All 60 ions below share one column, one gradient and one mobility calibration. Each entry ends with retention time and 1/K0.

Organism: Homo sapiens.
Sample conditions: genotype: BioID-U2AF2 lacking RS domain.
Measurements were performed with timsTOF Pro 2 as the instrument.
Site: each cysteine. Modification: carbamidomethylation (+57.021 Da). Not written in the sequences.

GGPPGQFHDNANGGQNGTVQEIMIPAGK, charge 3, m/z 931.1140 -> 1/K0 1.018, RT 60.6 min
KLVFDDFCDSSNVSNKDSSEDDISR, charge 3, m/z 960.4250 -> 1/K0 1.025, RT 60.3 min
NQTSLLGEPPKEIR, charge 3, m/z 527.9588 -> 1/K0 0.875, RT 51.6 min
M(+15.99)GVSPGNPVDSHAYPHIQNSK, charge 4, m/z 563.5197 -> 1/K0 0.930, RT 44.7 min
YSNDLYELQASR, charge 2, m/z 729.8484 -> 1/K0 1.022, RT 56.4 min
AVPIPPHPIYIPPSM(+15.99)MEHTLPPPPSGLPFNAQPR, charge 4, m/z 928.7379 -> 1/K0 0.958, RT 86.2 min
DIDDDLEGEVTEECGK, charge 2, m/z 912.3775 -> 1/K0 1.094, RT 64.9 min
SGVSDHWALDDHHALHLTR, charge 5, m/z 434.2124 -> 1/K0 0.762, RT 52.9 min
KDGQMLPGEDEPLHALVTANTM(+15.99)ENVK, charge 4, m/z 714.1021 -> 1/K0 0.976, RT 68.7 min
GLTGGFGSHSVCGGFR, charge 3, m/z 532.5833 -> 1/K0 0.851, RT 53.2 min
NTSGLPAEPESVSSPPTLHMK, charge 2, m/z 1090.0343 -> 1/K0 1.226, RT 60.7 min
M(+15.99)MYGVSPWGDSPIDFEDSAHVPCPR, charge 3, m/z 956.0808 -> 1/K0 1.011, RT 83.4 min
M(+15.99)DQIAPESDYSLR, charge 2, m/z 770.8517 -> 1/K0 1.037, RT 55.1 min
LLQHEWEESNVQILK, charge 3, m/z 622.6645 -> 1/K0 0.913, RT 64.2 min
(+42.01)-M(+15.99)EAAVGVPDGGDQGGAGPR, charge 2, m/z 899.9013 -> 1/K0 1.121, RT 55.5 min
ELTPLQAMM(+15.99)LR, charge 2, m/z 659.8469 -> 1/K0 0.985, RT 66.8 min
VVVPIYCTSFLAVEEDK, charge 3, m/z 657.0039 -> 1/K0 0.932, RT 88.7 min
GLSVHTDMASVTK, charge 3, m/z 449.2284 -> 1/K0 0.757, RT 45.8 min
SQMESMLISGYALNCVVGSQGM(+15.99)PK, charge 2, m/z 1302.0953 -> 1/K0 1.312, RT 86.7 min
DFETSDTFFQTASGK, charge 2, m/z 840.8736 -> 1/K0 1.065, RT 71.9 min
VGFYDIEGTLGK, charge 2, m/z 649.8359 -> 1/K0 0.976, RT 75.2 min
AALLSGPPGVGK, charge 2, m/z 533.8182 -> 1/K0 0.893, RT 55.1 min
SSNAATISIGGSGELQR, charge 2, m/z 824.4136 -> 1/K0 1.060, RT 54.8 min
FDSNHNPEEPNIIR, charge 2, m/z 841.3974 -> 1/K0 1.113, RT 46.7 min
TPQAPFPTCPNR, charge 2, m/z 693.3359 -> 1/K0 0.972, RT 49.2 min
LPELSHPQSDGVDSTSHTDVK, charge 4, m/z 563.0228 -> 1/K0 0.919, RT 43.7 min
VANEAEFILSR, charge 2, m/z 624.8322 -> 1/K0 0.958, RT 63.7 min
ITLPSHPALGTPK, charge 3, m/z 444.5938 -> 1/K0 0.852, RT 54.5 min
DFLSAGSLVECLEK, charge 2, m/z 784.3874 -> 1/K0 1.061, RT 90.6 min
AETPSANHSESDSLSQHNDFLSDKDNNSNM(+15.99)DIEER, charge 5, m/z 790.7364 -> 1/K0 0.982, RT 49.0 min
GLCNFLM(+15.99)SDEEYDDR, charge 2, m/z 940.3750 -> 1/K0 1.166, RT 70.3 min
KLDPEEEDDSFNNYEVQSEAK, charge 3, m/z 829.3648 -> 1/K0 0.962, RT 56.1 min
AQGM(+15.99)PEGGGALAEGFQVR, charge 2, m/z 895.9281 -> 1/K0 1.093, RT 59.7 min
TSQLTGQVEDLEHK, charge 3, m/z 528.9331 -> 1/K0 0.833, RT 47.7 min
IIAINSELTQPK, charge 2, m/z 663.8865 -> 1/K0 1.018, RT 60.5 min
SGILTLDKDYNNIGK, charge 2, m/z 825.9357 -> 1/K0 1.123, RT 60.8 min
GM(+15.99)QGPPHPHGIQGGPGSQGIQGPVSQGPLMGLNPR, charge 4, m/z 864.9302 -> 1/K0 0.916, RT 64.6 min
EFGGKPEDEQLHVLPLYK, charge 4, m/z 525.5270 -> 1/K0 0.907, RT 66.0 min
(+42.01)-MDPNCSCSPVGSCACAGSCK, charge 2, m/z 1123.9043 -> 1/K0 1.212, RT 55.3 min
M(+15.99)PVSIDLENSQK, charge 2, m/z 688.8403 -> 1/K0 1.005, RT 50.9 min
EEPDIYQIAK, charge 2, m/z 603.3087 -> 1/K0 0.949, RT 58.1 min
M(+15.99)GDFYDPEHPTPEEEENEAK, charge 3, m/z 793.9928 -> 1/K0 0.926, RT 50.1 min
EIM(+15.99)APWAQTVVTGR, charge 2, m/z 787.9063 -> 1/K0 1.059, RT 70.3 min
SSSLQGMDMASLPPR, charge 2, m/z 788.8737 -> 1/K0 1.050, RT 65.3 min
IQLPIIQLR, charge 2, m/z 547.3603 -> 1/K0 0.902, RT 83.3 min
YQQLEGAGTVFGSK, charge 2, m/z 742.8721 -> 1/K0 1.025, RT 57.8 min
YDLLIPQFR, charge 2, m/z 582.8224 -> 1/K0 0.920, RT 82.3 min
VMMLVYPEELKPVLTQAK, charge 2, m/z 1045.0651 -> 1/K0 1.294, RT 84.8 min
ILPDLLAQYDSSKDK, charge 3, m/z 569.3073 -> 1/K0 0.893, RT 70.2 min
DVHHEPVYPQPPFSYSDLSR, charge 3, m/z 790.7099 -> 1/K0 0.973, RT 67.8 min
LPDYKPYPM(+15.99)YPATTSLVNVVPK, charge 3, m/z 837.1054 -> 1/K0 0.990, RT 78.1 min
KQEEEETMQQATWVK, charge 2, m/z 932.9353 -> 1/K0 1.132, RT 45.2 min
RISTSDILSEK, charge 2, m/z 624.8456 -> 1/K0 0.969, RT 44.8 min
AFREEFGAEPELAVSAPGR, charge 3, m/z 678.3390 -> 1/K0 0.909, RT 65.7 min
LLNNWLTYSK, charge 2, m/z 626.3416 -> 1/K0 0.982, RT 71.1 min
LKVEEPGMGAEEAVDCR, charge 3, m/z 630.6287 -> 1/K0 0.873, RT 53.2 min
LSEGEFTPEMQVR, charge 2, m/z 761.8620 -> 1/K0 1.039, RT 62.0 min
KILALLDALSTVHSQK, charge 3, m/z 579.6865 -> 1/K0 0.909, RT 75.2 min
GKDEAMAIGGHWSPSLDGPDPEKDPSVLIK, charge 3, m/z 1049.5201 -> 1/K0 1.138, RT 72.2 min
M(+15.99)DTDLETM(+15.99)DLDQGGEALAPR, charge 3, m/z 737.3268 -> 1/K0 0.991, RT 63.9 min